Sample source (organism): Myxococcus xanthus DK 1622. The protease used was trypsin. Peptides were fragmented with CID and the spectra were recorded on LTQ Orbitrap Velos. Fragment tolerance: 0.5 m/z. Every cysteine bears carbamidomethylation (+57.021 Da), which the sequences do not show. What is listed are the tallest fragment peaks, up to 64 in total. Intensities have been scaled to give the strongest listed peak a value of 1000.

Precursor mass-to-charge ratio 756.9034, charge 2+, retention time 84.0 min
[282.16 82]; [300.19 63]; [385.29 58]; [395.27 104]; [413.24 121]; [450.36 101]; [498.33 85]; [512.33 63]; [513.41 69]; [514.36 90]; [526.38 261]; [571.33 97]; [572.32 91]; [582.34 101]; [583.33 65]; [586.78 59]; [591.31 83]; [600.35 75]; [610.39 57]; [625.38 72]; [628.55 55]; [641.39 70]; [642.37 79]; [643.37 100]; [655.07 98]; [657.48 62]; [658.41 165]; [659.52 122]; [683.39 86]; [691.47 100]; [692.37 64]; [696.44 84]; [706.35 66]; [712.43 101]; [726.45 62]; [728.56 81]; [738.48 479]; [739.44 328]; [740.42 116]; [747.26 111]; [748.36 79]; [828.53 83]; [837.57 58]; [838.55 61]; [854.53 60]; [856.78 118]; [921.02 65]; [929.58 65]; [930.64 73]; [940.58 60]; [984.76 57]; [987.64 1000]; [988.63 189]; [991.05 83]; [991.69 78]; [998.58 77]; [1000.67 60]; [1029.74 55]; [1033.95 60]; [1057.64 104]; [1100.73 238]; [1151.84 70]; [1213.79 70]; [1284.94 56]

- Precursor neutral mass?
  (m/z − 1.00728) × 2 = 1511.792 Da.

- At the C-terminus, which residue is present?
  Residue: lysine (K).

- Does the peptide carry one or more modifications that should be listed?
  Yes, this peptide carries oxidation on M11.

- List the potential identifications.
  #1 ILDALEGLPAM[+15.9949]EPK - good, 95%

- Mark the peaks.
    385.29 a4
  395.27 b4-H2O
  413.24 b4
  498.33 a5
  526.38 b5
  591.31 y5
  691.47 y13-H2O 2+
  712.43 b7
  987.64 y9
  988.63 y9 13C
  1100.73 y10

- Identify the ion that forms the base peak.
  At m/z 987.64: y9, corresponding to the last 9 residues (EGLPAMEPK), charge 1+.

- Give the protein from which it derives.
  ATP-dependent zinc metalloprotease FtsH (ftsH, Q1D491), residues 623 to 636.